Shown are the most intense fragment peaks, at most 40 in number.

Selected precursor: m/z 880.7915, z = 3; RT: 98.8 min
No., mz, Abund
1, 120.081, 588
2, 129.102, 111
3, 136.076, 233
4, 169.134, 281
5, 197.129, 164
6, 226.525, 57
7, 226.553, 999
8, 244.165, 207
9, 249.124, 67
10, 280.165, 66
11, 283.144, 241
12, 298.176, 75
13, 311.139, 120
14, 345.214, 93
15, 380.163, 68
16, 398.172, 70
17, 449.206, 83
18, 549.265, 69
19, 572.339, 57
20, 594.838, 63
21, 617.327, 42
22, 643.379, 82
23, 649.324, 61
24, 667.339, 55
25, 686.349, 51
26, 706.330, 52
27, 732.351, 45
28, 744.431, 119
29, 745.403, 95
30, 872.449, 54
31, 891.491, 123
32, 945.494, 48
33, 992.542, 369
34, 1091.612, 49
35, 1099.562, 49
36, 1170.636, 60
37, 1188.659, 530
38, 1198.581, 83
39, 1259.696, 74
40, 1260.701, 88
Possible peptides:
* YFSLGVTYTTTFAPVTFTAQVTPK [99%]
Mods: none
Calculated monoisotopic mass: 2639.3523 Da
Mass error: +0.1 ppm
Matched intensity: 72%
Bonds covered: 13 of 23
Neutral mass: 2639.353 Da
Residues the ladder does not order: Y1-F2, L4-V6, T7-F12, Q20-V21, P23-K24
Matched peaks: y2 +PK (244.165), y3 +T (345.214), y5 +QV (572.339), y6 +A (643.379), y7 +T (744.431), y8 +F (891.491), y9 +T (992.542), y10 +V (1091.612), y11 +P (1188.659), y11^2+ (594.838), y12 +A (1259.696), b2 +YF (311.139), b3 +S (398.172), b6 +LGV (667.339), y1-H2O (129.102), y11-H2O (1170.636), y14-H2O^2+ (745.403), b3-H2O (380.163), a2 (283.144), int(PV-CO) (169.134), int(PV) (197.129), int(TF) (249.124), int(PVT-H2O) (280.165), int(PVT) (298.176), int(PVTFTA) (617.327), imm(F) (120.081), imm(Y) (136.076), y12 iso1 (1260.701)

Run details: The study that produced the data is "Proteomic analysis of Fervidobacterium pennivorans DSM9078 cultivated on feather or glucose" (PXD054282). Biological source: Fervidobacterium pennivorans DSM 9078. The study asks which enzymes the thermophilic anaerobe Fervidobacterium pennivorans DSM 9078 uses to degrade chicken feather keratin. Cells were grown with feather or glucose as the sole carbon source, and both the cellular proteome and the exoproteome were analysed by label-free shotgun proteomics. Sample conditions: strain: DSM 9078; genome: CP003260. Digest: trypsin. Spectra were acquired on Orbitrap Exploris 480.